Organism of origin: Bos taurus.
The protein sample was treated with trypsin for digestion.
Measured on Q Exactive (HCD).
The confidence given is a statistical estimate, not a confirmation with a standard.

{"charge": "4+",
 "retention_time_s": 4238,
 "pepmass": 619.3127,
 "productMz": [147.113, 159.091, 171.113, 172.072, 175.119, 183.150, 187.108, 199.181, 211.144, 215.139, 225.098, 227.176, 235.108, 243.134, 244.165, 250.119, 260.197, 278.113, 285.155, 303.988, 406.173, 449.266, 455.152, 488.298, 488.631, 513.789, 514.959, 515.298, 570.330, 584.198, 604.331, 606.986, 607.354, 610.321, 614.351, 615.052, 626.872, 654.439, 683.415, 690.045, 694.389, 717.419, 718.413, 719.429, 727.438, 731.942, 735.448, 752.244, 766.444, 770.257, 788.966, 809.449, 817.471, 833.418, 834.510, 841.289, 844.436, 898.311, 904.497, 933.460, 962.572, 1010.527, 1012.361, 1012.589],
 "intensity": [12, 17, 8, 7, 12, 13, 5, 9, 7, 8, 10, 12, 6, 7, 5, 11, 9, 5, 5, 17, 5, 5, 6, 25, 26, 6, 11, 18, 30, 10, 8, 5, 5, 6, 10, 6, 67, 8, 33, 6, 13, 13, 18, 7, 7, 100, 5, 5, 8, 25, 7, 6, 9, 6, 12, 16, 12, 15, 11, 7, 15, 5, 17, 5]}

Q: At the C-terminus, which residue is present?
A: The residue is arginine (R).

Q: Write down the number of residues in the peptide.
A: 22 residues.

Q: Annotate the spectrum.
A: y(1) at 175.119, y(5) at 654.439, y(7)²⁺ at 449.266, y(8)²⁺ at 513.789, y(9)²⁺ at 570.330, y(10)²⁺ at 626.872, y(11)²⁺ at 683.415, y(12)²⁺ at 731.942, y(12)³⁺ at 488.298, y(13)²⁺ at 788.966, y(14)²⁺ at 817.471, b(2) at 225.098, b(4) at 455.152, b(5) at 584.198, b(7) at 770.257, b(8) at 841.289, b(9) at 898.311, b(10) at 1012.361, b(7)-H2O at 752.244, prec-NH3⁴⁺ at 615.052, internal GN at 172.072, internal PL-CO at 183.150, internal LI-CO at 199.181, internal PL at 211.144, internal LE-CO at 215.139, internal LI at 227.176, internal LE at 243.134, y(12)³⁺ M+1 at 488.631

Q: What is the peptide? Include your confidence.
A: SHDDEEGAGNPLILEQDRPLLR
Posterior probability: 99%
Not ruled out: none found

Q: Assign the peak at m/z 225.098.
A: The peak at m/z 225.098 is b(2): the first 2 residues (SH), charge 1+.

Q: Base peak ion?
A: The peak at m/z 731.942 is y(12)²⁺: the last 12 residues (PLILEQDRPLLR), charge 2+.